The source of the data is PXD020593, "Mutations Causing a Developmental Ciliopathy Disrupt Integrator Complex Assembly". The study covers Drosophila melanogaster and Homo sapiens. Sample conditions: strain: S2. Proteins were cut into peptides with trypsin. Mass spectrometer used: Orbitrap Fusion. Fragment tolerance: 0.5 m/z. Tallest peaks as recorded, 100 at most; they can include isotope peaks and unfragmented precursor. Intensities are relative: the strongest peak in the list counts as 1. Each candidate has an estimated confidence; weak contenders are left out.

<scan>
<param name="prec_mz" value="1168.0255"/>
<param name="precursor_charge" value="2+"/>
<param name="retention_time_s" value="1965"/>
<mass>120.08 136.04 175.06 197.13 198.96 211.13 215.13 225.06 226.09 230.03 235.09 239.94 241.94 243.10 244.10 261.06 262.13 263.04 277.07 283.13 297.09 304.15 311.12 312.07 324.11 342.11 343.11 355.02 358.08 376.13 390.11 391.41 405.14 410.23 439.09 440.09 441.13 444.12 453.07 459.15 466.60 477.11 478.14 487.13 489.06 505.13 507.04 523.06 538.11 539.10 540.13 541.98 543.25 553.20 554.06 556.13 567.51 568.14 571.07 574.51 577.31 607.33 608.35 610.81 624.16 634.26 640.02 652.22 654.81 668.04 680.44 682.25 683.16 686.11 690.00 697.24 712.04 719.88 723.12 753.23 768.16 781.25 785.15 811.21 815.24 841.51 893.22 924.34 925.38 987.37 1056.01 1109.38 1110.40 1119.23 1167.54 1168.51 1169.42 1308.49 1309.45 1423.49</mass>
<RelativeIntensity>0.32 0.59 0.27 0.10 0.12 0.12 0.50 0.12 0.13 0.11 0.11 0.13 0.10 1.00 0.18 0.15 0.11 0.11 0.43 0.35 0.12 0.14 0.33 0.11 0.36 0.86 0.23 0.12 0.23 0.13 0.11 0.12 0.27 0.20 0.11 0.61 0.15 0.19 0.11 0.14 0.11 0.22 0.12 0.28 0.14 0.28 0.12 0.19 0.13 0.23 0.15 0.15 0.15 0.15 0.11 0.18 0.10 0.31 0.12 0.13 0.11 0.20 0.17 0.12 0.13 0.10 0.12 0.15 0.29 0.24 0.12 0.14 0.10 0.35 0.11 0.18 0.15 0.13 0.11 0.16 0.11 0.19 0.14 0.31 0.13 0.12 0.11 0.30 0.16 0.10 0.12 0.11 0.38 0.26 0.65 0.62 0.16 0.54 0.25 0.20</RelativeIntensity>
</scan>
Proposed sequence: ELVYFEMDPTGELNEYTER (confidence 99%)
Modifications: none
Theoretical neutral mass: 2334.0362 Da
Mass error: +0.1 ppm
Share of listed intensity explained: 42%
Cleavages seen: 15 of 18
Source protein: Splicing factor 3B subunit 3 (Sf3b3, Q9W0M7)
Protein's organism: Drosophila melanogaster
Precursor neutral mass: 2334.036 Da
Stretches of unproven order: E1-L2, P9-T10, G11-E12
Annotated peaks:
- 175.06: y1
- 304.15: y2
- 405.14: y3
- 568.14: y4
- 697.24: y5
- 811.21: y6
- 924.34: y7
- 1110.40: y9
- 1308.49: y11
- 654.81: y11^2
- 1423.49: y12
- 243.10: b2
- 342.11: b3
- 505.13: b4
- 652.22: b5
- 781.25: b6
- 225.06: b2-H2O
- 324.11: b3-H2O
- 487.13: b4-H2O
- 634.26: b5-H2O
- 215.13: a2
- 477.11: a4
- 624.16: a5
- 753.23: a6
- 120.08: F immonium
- 136.04: Y immonium
- 925.38: y7 M+1
- 1309.45: y11 M+1